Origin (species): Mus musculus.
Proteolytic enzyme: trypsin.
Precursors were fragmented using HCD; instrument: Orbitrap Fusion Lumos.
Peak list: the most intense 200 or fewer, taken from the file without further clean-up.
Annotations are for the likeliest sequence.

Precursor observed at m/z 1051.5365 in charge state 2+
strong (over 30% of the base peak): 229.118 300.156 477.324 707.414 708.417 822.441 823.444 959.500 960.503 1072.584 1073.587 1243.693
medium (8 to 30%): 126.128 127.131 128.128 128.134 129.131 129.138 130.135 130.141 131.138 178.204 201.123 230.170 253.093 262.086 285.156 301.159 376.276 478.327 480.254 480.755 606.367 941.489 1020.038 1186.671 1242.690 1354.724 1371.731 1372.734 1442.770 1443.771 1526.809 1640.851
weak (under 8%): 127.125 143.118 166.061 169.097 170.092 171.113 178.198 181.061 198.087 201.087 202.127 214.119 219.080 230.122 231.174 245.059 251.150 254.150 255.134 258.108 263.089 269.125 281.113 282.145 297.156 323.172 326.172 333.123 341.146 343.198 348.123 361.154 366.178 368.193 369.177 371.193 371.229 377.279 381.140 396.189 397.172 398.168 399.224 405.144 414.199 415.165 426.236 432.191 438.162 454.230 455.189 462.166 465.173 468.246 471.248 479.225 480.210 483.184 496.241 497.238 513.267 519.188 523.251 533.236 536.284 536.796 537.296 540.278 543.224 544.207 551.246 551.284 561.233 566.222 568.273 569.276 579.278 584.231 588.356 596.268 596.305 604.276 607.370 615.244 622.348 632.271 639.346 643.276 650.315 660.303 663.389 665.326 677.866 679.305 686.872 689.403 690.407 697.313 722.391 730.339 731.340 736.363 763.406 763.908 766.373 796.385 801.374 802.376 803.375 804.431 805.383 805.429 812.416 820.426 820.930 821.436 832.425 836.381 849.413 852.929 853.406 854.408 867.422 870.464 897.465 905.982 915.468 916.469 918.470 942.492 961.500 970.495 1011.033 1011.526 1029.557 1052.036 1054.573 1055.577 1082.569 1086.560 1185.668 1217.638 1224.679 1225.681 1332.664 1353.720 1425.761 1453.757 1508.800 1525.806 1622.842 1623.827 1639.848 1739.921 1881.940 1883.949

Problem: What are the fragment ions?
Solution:
m/z 126.128: tag reporter
m/z 127.125: tag reporter
m/z 127.131: tag reporter
m/z 128.128: tag reporter
m/z 128.134: tag reporter
m/z 129.131: tag reporter
m/z 129.138: tag reporter
m/z 130.135: tag reporter
m/z 130.141: tag reporter
m/z 131.138: tag reporter
m/z 143.118: int(AV-28)
m/z 171.113: int(AV)
m/z 201.087: int(EA)
m/z 201.123: a2
m/z 202.127: a2+i
m/z 214.119: int(VN)
m/z 219.080: int(M[+15.9949]A)
m/z 229.118: b2
m/z 230.122: b2+i
m/z 230.170: cleaved tag
m/z 231.174: cleaved tag+i
m/z 251.150: int(IH)
m/z 253.093: int(HD)
m/z 258.108: int(AEG)
m/z 262.086: int(NM[+15.9949])
m/z 263.089: int(NM[+15.9949])+i
m/z 282.145: b3-18
m/z 285.156: int(AVN)
m/z 300.156: b3
m/z 301.159: b3+i
m/z 333.123: int(NM[+15.9949]A)
m/z 348.123: int(M[+15.9949]AE)
m/z 361.154: int(VNM[+15.9949])
m/z 366.178: int(IHD)
m/z 371.193: int(AEGI)
m/z 371.229: a4
m/z 376.276: y1
m/z 377.279: y1+i
m/z 399.224: b4
m/z 405.144: int(M[+15.9949]AEG)
m/z 414.199: int(EAVN)
m/z 432.191: int(AVNM[+15.9949])
m/z 462.166: int(NM[+15.9949]AE)
m/z 477.324: y2
m/z 478.327: y2+i
m/z 483.184: int(HDTE)
m/z 496.241: b5-17
m/z 513.267: b5
m/z 588.356: y3-18
m/z 596.305: b6-64
m/z 606.367: y3
m/z 607.370: y3+i
m/z 643.276: b6-17
m/z 660.303: b6
m/z 689.403: y4-18
m/z 690.407: y4-18+i
m/z 707.414: y4
m/z 708.417: y4+i
m/z 796.385: b8-64
m/z 804.431: y5-18
m/z 805.429: y5-18+i
m/z 822.441: y5
m/z 823.444: y5+i
m/z 853.406: b9-64
m/z 854.408: b9-64+i
m/z 941.489: y6-18
m/z 942.492: y6-18+i
m/z 959.500: y6
m/z 960.503: y6+i
m/z 961.500: y6+2i
m/z 1054.573: y7-18
m/z 1055.577: y7-18+i
m/z 1072.584: y7
m/z 1073.587: y7+i
m/z 1185.668: y8
m/z 1186.671: y8+i
m/z 1224.679: y9-18
m/z 1242.690: y9
m/z 1243.693: y9+i
m/z 1353.720: y10-18
m/z 1354.724: y10-18+i
m/z 1371.731: y10
m/z 1442.770: y11
m/z 1525.806: y12-64
m/z 1639.848: y13-64

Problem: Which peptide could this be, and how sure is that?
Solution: VEAVNM[+15.9949]AEGIIHDTETK[+229.1629]
Estimated probability: 99%

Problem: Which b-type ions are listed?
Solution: b2, b3, b4, b5 and b6.

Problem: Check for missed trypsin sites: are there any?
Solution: Zero missed sites.